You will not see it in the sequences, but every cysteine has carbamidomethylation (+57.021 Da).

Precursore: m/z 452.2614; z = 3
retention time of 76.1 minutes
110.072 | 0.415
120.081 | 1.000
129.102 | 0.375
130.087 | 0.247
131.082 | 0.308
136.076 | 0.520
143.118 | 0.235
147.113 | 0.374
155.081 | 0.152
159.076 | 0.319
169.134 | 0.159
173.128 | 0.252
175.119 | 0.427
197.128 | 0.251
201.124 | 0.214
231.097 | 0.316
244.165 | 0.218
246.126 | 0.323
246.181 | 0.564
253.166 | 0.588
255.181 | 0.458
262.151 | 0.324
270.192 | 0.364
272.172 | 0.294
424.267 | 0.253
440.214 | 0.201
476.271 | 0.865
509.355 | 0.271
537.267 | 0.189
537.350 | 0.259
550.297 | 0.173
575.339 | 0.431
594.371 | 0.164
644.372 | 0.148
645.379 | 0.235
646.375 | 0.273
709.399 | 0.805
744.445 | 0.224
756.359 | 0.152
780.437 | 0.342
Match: LRPGLGDAVTEVK - 99%
Molecular formula: C59H103N17O19; Mass error: +0.6 ppm; Bonds covered: 9 of 12; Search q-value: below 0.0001; Species: Homo sapiens; Neutral mass: 1353.762 Da; Residues the ladder does not order: L1-R2, P3-G4, T10-E11
Ion assignments: 129.102 (y1-H2O), 130.087 (y1-NH3), 147.113 (y1), 155.081 (int PG), 173.128 (int VT-CO), 175.119 (b3-H2O^2), 201.124 (int VT), 231.097 (int TE), 246.181 (y2), 253.166 (b2-NH3), 270.192 (b2), 424.267 (b4), 440.214 (int PGLGD), 476.271 (y4), 509.355 (a5), 537.350 (b5), 575.339 (y5), 594.371 (b6), 646.375 (y6), 709.399 (b7), 780.437 (b8)

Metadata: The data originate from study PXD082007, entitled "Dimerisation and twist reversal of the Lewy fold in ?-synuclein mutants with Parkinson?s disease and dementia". Sampled organism(s): Homo sapiens. The sample: material: brain; extract: sarkosyl-insoluble fraction; clinical group: Parkinson's disease; method: label-free LC-MS/MS, Q Exactive Plus. The digesting enzyme was trypsin. Tandem mass spectra were obtained by HCD.